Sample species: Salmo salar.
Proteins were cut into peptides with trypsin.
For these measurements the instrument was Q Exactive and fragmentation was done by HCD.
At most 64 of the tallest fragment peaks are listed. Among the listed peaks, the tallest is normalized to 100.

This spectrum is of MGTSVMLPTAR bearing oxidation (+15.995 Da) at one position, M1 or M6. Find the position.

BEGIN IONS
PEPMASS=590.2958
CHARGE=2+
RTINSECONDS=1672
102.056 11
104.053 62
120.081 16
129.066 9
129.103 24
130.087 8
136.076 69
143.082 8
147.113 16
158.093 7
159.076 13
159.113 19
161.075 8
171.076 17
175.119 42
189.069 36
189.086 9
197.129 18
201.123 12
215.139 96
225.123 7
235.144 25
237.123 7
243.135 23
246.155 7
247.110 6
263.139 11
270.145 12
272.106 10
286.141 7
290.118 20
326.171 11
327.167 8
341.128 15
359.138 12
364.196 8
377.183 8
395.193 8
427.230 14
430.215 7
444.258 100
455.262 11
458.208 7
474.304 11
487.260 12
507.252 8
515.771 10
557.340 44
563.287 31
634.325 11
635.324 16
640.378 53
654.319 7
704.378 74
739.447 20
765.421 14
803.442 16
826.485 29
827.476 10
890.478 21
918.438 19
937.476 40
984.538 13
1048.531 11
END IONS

The modification must be on M6, not on M1, to fit b2 at 189.069, y6 at 704.378 and y8 at 890.478. The peptide is MGTSVM[+15.9949]LPTAR; the site is M6.

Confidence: confident, 99%
Peak labels: 444.258 is y4, 704.378 is y6, 104.053 is imm(M), 640.378 is y6-CH4SO, 557.340 is y5, 175.119 is y1, 189.069 is b2, 826.485 is y8-CH4SO, 890.478 is y8, 739.447 is y7-CH4SO, 290.118 is b3, 803.442 is y7, 427.230 is y4-NH3, 487.260 is y9-H2O^2+, 270.145 is int. PTA, 359.138 is b4-H2O, 515.771 is y10-H2O^2+, 272.106 is b3-H2O, 161.075 is a2, 246.155 is y2, 158.093 is y1-NH3, 458.208 is b5-H2O